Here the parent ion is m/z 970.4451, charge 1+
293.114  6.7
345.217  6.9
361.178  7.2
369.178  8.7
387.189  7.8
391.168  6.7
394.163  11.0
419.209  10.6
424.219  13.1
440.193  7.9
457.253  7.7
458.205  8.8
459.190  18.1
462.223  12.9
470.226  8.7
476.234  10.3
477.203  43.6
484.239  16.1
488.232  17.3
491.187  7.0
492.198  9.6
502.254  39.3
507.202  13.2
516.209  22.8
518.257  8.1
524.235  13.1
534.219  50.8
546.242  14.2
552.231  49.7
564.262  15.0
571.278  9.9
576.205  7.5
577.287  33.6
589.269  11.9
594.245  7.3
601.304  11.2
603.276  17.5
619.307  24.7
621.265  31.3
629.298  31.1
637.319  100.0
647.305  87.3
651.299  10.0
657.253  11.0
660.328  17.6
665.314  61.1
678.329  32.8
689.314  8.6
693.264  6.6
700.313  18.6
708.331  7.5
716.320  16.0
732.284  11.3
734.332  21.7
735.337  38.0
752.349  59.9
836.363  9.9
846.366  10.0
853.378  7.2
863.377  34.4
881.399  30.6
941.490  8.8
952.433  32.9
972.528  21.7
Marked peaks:
419.209  y4+
476.234  y5+ +G
577.287  y6+ +T
678.329  y7+ +T
293.114  b2+ +YE
394.163  b3+ +T
552.231  b5+ +TG
665.314  b6+ +L
752.349  b7+ +S
881.399  b8+ +E
660.328  y7-H2O+
477.203  b4-H2O+
534.219  b5-H2O+
647.305  b6-H2O+
734.332  b7-H2O+
863.377  b8-H2O+
524.235  a5+
637.319  a6+
952.433  parent-H2O+
387.189  GLSE internal
First choice: YETTGLSEA
Match confidence: secure
PTMs: none
Chemical formula: C41H63N9O18
Theoretical neutral mass: 969.4291 Da
Precursor mass error: +9.0 ppm
Share of listed intensity explained: 54%
Protein's organism: Homo sapiens
Observed mass: 969.438 Da
Residues whose order the peaks leave open: Y1-E2

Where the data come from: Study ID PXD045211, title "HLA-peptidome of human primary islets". Species of origin: Homo sapiens. Sample details: material: pancreatic islets; clinical group: non-diabetic donor; treatment: none (untreated); extract: HLA class I-bound peptides (W6/32 immunoprecipitation). No protease digestion was performed before the peptides were measured. The instrument was timsTOF SCP.